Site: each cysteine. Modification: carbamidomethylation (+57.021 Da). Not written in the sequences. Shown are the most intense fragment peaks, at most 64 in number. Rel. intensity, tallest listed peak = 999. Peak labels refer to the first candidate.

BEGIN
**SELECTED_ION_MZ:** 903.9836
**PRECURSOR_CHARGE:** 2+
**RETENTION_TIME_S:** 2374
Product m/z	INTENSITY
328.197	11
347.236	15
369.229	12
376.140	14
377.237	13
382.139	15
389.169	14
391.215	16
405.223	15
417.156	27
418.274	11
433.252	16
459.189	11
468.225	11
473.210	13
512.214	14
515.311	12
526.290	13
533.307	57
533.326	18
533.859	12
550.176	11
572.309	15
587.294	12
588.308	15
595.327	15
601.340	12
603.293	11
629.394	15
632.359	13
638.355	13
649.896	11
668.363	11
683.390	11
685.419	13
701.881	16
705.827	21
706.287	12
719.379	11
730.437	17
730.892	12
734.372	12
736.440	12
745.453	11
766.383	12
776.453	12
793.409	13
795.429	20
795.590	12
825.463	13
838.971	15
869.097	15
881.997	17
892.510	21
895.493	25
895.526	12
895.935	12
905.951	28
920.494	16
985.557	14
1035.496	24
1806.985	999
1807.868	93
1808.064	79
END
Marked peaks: 418.27 (y4+) | 533.31 (b5+) | 588.31 (b12++) | 632.36 (y6+) | 701.88 (y14++) | 745.45 (y7+)
What it could be:
1. GTVFKTDANGALVDISAK - 0.90
Chemical formula: C79H131N21O27
Calculated monoisotopic mass: 1805.9523 Da
Precursor mass error: +0.2 ppm
Intensity explained: 6%
Bond coverage: 5 of 17
Neutral mass: 1805.953 Da
Order not fixed by the main ion series: G1-F4, T6-A11, V13-D14, I15-K18

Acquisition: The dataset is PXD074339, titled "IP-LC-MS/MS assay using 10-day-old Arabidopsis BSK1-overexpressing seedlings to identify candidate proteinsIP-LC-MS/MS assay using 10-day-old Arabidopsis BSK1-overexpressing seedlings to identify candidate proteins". Taxonomy: Arabidopsis thaliana. The sample: material: seedlings; time: 10 days; extract: anti-GFP immunoprecipitation. Digestion enzyme: trypsin. These are CID spectra acquired on timsTOF Pro.